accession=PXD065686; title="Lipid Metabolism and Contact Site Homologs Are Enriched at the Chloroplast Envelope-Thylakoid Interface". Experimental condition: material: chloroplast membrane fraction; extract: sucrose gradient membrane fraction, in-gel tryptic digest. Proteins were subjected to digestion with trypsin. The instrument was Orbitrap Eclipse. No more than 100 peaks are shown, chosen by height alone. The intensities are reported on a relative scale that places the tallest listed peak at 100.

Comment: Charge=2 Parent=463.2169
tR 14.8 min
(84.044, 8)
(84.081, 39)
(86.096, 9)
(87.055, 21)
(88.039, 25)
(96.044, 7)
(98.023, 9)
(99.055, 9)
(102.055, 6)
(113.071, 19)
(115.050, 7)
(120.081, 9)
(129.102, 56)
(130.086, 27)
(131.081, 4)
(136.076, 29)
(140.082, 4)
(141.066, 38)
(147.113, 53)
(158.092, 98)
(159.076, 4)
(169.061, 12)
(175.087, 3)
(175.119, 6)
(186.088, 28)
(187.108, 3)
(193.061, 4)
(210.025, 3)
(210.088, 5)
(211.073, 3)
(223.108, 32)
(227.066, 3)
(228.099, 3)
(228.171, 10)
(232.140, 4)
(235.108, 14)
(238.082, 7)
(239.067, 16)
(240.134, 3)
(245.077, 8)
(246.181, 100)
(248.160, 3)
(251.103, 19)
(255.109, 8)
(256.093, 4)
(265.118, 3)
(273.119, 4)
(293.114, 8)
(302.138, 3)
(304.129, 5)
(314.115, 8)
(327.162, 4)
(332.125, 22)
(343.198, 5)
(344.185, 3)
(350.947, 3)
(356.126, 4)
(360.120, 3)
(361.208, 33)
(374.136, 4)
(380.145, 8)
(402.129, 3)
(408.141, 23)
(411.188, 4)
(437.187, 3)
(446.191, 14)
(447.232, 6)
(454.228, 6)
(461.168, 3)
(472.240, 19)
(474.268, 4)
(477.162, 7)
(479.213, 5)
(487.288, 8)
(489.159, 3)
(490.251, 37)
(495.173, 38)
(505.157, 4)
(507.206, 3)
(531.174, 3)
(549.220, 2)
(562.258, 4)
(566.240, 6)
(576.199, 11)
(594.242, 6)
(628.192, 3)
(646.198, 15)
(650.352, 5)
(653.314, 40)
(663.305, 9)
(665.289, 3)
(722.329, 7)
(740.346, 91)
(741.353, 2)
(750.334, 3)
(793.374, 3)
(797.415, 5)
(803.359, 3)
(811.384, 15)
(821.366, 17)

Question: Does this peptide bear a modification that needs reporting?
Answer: None to report.

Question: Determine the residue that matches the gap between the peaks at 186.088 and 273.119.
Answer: They sit 87.031 apart, and that matches serine (S) (residue mass 87.032).

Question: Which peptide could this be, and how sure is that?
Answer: NASYEDVK - very strong, 99%

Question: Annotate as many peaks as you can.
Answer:
147.113: y1
246.181: y2
361.208: y3
490.251: y4
653.314: y5
327.162: y5^2
740.346: y6
811.384: y7
186.088: b2
273.119: b3
129.102: y1-18
130.086: y1-17
228.171: y2-18
343.198: y3-18
344.185: y3-17
472.240: y4-18
722.329: y6-18
793.374: y7-18
169.061: b2-17
255.109: b3-18
256.093: b3-17
87.055: a1
158.092: a2
131.081: int AS-28
141.066: int AS-18
159.076: int AS
223.108: int SY-28
227.066: int ED-18
245.077: int ED
251.103: int SY
265.118: int YE-28
293.114: int YE
380.145: int SYE
408.141: int YED
495.173: int SYED
507.206: int YEDV
84.044: imm E-18
84.081: imm K-17
88.039: imm D
102.055: imm E
136.076: imm Y
741.353: y6 isotope

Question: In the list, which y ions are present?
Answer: y1, y2, y3, y4, y5, y6 and y7.

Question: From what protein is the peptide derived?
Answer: DNA-directed DNA polymerase (KIW84_011174, A0A9D4YQ87, Pisum sativum), residues 77 to 84; number of other genes with the same peptide: 9.